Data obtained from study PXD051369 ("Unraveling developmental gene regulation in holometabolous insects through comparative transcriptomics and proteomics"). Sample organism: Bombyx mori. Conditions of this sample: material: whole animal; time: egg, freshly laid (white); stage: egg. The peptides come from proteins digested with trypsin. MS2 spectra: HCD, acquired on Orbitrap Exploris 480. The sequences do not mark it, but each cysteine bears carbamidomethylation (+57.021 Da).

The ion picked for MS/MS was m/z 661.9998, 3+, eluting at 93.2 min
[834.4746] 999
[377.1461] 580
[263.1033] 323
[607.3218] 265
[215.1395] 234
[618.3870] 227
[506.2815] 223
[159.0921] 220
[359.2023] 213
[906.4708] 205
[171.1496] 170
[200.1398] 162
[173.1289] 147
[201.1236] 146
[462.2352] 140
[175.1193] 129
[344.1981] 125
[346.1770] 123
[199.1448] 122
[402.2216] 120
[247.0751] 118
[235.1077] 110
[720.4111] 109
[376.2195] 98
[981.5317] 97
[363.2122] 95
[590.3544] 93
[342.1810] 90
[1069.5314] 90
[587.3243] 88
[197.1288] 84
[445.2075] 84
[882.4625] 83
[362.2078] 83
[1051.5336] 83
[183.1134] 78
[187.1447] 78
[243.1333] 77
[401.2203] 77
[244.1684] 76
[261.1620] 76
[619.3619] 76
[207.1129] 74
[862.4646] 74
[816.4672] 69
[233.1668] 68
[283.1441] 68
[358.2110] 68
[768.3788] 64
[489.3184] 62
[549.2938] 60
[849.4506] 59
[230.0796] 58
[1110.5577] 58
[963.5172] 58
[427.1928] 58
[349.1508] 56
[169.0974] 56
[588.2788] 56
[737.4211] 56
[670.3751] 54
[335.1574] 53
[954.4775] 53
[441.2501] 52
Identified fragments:
m/z 175.1193: y1 +R
m/z 359.2023: y3 +PS
m/z 607.3218: y5 +TF
m/z 720.4111: y6 +L
m/z 849.4506: y7 +E
m/z 906.4708: y8 +G
m/z 1069.5314: y9 +Y
m/z 199.1448: b2 +VV
m/z 342.1810: y3-NH3
m/z 1051.5336: y9-H2O
m/z 171.1496: a2
m/z 344.1981: int LTF-H2O
m/z 346.1770: int TFP
m/z 349.1508: int AGGY
m/z 362.2078: int LTF
Putative IDs:
1. VVEPAAGGYAYGELTFPSR | almost certain
PTMs: none | Precursor error: +1.9 ppm | Backbone bonds with an ion: 8 of 18 | Neutral mass: 1982.978 Da